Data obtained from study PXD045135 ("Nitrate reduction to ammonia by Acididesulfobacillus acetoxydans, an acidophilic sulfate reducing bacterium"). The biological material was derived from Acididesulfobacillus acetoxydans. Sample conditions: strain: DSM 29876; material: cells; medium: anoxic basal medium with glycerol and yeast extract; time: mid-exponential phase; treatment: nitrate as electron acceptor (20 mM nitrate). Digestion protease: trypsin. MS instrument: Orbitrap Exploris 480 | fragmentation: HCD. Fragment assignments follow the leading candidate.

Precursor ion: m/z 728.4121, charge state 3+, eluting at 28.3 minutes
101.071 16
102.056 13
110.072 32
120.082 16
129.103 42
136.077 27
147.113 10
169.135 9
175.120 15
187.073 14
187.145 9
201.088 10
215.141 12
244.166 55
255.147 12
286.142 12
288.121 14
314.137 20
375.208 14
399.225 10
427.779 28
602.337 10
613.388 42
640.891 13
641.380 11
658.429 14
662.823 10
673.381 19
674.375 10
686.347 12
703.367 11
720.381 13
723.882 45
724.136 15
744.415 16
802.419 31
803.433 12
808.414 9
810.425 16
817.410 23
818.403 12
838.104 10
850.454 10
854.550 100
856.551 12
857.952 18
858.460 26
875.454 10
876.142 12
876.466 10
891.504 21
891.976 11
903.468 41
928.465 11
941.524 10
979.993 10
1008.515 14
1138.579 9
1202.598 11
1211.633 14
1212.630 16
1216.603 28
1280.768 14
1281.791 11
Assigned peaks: 102.056 Imm-E; 120.082 Imm-F; 129.103 y1-H2O; 147.113 y1; 314.137 int. PTD; 427.779 y7++; 640.891 y11++; 658.429 y5; 673.381 b7; 802.419 b8; 854.550 y7; 903.468 b9; 941.524 y17-NH3++; 1216.603 b12; 1280.768 y11
Sequence: RAGGFIAETPTDIPVILREK, 90%
Formula: C98H163N27O29
Matched intensity: 34%
Bond coverage: 7 of 19
Source protein: Succinate-CoA ligase (ADP-forming) (DEACI_2823, A0A8S0W4H0)
Protein's organism: Acididesulfobacillus acetoxydans
Neutral mass: 2182.214 Da